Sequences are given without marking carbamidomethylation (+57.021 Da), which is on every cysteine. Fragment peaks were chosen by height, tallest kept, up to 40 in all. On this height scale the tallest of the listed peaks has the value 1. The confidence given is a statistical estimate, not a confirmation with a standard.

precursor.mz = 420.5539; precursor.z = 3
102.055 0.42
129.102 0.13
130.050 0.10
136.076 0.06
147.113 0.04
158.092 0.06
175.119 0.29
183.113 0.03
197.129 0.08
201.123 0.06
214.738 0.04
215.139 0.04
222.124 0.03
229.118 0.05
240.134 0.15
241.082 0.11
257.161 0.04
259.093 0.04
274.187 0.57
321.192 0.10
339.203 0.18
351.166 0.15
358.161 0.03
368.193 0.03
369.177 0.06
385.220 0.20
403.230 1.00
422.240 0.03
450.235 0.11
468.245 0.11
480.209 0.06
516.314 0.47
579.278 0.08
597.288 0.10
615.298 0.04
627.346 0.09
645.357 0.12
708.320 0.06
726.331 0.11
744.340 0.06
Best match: Q(deam)KVEEEIEVR - 99%
Formula: C53H90N14O21
Error: -0.5 ppm
Intensity explained: 78%
Backbone bonds with an ion: 5 of 9
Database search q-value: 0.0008
Measured neutral mass: 1258.640 Da
Order taken from the database: Q1-E5
Assigned peaks: a1 = 102.055, y1-NH3 = 158.092, y1 = 175.119, int(VE-CO) = 201.123, int(VE) = 229.118, b2-H2O = 240.134, int(EE-H2O) = 241.082, y2-NH3 = 257.161, int(EE) = 259.093, y2 = 274.187, b3-H2O = 339.203, int(VEE) = 358.161, y3-H2O = 385.220, y3 = 403.230, b4-H2O = 468.245, y4 = 516.314, b5-H2O = 597.288, b5 = 615.298, y5-H2O = 627.346, y5 = 645.357, b6-H2O = 726.331, b6 = 744.340

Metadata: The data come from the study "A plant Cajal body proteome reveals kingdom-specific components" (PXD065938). Organism of origin: Nicotiana benthamiana. Experimental condition: material: leaf; extract: streptavidin-enriched biotinylated proteins; treatment: biotin labelling; method: Q Exactive HF, top7; pooled peak list. Digestion enzyme: trypsin. Fragment m/z values are singly charged equivalents where a charge could be assigned, and as recorded otherwise.